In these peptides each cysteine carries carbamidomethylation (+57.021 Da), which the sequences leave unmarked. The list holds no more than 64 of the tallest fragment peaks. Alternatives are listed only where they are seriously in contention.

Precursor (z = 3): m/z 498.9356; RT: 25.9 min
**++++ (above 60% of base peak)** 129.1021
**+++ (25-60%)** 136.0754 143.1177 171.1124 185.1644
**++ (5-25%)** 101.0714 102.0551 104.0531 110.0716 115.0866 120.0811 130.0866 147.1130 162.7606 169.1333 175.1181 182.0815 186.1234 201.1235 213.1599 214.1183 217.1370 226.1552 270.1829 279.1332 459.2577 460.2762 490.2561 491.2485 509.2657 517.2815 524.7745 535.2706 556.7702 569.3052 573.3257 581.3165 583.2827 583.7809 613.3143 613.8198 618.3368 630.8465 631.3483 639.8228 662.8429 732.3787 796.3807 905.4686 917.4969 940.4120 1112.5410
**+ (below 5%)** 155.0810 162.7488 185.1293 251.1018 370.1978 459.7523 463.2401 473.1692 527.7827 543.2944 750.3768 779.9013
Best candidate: AVVLMGKNTM[Oxidation]MRK (0.65); else AVVLMGKNTMM[Oxidation]RK (0.35)
Too few site-determining ions to place the modification firmly.
Protein's organism: Homo sapiens
Explained peaks for the leading candidate: y1 = 147.1130; y6 = 796.3807; y8++ = 491.2485; y9 = 1112.5410; y9++ = 556.7702; y10++ = 613.3143; y11++ = 662.8429; b2 = 171.1124; b3 = 270.1829; y1-H2O = 129.1021; y1-NH3 = 130.0866; y5-CH4SO = 618.3368; y6-CH4SO = 732.3787; y8-CH4SO = 917.4969; y9-CH4SO++ = 524.7745; y10-CH4SO++ = 581.3165; y11-CH4SO++ = 630.8465; a2 = 143.1177; imm(M) = 104.0531; y10++ M+1 = 613.8198

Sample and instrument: Sampled organism(s): Homo sapiens. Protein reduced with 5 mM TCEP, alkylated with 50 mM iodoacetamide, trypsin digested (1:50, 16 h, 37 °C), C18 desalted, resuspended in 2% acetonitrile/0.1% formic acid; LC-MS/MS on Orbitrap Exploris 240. Proteins were subjected to digestion with trypsin. Which instrument and fragmentation? Orbitrap Exploris 240 and HCD.